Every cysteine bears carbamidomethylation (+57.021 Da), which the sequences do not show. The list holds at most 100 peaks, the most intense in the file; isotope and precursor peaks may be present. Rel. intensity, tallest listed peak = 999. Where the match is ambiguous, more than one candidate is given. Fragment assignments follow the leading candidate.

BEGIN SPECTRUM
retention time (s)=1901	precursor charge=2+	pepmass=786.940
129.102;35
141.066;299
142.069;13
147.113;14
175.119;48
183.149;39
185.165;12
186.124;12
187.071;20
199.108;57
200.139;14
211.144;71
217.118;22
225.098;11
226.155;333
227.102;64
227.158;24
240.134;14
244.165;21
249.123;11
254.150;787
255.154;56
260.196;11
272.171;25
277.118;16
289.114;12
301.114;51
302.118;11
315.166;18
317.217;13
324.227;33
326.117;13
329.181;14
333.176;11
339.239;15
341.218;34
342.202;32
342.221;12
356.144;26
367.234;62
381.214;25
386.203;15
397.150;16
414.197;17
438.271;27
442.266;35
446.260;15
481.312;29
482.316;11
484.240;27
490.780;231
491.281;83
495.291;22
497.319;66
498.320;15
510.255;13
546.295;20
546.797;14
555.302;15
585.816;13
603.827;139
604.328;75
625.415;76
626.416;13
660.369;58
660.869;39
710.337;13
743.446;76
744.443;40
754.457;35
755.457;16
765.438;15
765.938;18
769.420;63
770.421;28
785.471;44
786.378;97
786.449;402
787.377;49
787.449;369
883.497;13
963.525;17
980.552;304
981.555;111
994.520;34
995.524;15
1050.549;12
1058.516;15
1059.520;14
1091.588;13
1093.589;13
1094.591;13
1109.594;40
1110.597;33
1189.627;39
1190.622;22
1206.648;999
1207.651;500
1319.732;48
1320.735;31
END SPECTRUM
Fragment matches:
1206.65 → y10
254.15 → b2
1207.65 → y10+i
226.16 → a2
980.55 → y8
141.07 → b1
490.78 → y8^2
603.83 → y10^2
981.56 → y8+i
491.28 → y8^2+i
625.42 → y5
604.33 → y10^2+i
211.14 → internal LP
497.32 → y4
227.10 → internal PE
367.23 → b3
660.37 → y11^2
199.11 → internal PE-CO
255.15 → b2+i
1319.73 → y11
175.12 → y1
1109.59 → y9
660.87 → y11^2+i
183.15 → internal LP-CO
1189.63 → y10-NH3
754.46 → y6
1110.60 → y9+i
324.23 → internal LLP
1320.74 → y11+i
484.24 → internal PEEK
356.14 → internal EPE
272.17 → y2
227.16 → a2+i
1190.62 → y10-NH3+i
546.30 → y9-H2O^2
963.53 → y8-NH3
755.46 → y6+i
339.24 → a3
498.32 → y4+i
555.30 → y9^2
546.80 → y9-H2O^2+i
710.34 → internal PEPEEK
626.42 → y5+i
142.07 → b1+i
1091.59 → y9-H2O
883.50 → y7
Candidates, best first:
- [Carbamyl]-PLLPEPEEKPKPR [99%]
Theoretical neutral mass: 1571.8671 Da
Protein's organism: Homo sapiens
Measured neutral mass: 1571.865 Da
Residues the ladder does not order: P10-K11

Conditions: Sample species: Homo sapiens. Sample details: clinical group: histologically normal; time: adult; material: monocytes; extract: basic reversed-phase peptide fractionation; method: basic reversed-phase fractionation, LTQ Orbitrap Elite; fraction: 16. The sample was digested using trypsin. Fragmented by HCD.